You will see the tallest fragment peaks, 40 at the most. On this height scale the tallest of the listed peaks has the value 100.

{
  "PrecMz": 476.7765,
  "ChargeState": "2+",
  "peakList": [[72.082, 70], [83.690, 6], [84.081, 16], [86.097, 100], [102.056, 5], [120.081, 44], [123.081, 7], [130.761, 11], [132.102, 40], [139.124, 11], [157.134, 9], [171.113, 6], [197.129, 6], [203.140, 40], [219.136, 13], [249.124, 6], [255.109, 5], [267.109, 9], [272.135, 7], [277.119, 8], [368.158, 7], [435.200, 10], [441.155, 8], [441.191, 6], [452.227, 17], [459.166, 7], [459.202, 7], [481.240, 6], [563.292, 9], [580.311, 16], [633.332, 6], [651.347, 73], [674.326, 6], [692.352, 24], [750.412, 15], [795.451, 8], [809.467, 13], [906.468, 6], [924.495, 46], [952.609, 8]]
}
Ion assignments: {"imm. L/I": 86.097, "b6": 651.347, "imm. V": 72.082, "y1": 132.102, "y2": 203.140, "b5": 580.311, "b7": 750.412, "b2": 267.109, "b3": 368.158, "int. VA": 171.113, "b6-H2O": 633.332, "b4": 481.240, "imm. E": 102.056}
Interpretation: HETLVAVAL [0.99]
Elemental formula: C43H73N11O13
Theoretical neutral mass: 951.5389 Da
Precursor error: -0.5 ppm
Explained intensity: 55%
Backbone bonds with an ion: 7 of 8
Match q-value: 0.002
From protein: Zinc transporter ZIP3 (SLC39A3, Q9BRY0)
Location: 207-215
Protein's organism: Homo sapiens
Stretches of unproven order: H1-E2

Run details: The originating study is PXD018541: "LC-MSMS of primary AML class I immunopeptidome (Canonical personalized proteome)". Sample from Homo sapiens. Conditions of this sample: material: leukemic blasts; clinical group: acute myeloid leukemia; extract: MHC class I peptides. Protease treatment was omitted before the peptides were measured. Spectra were acquired on Q Exactive HF.